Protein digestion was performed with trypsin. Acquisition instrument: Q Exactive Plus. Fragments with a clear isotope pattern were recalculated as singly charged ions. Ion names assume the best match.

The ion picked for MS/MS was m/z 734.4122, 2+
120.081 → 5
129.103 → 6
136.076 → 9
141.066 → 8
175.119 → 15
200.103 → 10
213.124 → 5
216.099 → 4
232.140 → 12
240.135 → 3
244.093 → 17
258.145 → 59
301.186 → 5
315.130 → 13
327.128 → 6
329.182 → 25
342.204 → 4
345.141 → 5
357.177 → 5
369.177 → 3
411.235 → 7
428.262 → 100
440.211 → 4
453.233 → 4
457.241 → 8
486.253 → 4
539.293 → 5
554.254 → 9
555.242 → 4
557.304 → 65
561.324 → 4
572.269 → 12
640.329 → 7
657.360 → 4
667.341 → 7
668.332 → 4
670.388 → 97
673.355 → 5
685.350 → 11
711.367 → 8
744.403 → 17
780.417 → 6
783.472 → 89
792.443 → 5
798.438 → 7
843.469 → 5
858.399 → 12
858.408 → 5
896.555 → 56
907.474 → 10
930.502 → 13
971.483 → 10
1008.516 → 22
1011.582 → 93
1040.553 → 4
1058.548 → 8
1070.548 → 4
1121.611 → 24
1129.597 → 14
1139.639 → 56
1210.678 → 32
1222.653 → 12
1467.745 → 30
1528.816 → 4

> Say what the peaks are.
- 175.12: y1 +R
- 232.14: y2 +G
- 428.26: y4 +PV
- 557.30: y5 +E
- 670.39: y6 +L
- 783.47: y7 +L
- 896.56: y8 +L
- 1011.58: y9 +D
- 1139.64: y10 +Q
- 1210.68: y11 +A
- 258.15: b3 +SGL
- 329.18: b4 +A
- 457.24: b5 +Q
- 572.27: b6 +D
- 685.35: b7 +L
- 798.44: b8 +L
- 1040.55: b10 +LE
- 411.24: y4-NH3
- 539.29: y5-H2O
- 561.32: y10-H2O++
- 240.14: b3-H2O
- 440.21: b5-NH3
- 554.25: b6-H2O
- 555.24: b6-NH3
- 667.34: b7-H2O
- 780.42: b8-H2O
- 301.19: a4
- 657.36: a7
- 200.10: AQ internal
- 216.10: QD-CO internal
- 244.09: QD internal
- 315.13: AQD internal
- 342.20: DLL internal
- 357.18: QDL internal

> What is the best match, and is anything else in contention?
SGLAQDLLLEPVGR
Probability: 0.99
Lower-ranked matches: -

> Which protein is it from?
Alginate biosynthesis protein AlgA (CAZ10_28135, A0A233SN23), residues 80 to 93; it is shared, with other genes numbering 2.

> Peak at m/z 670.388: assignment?
m/z 670.388 = y6; the last 6 residues (LEPVGR), charge 1+.

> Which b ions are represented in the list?
b3, b4, b5, b6, b7, b8 and b10.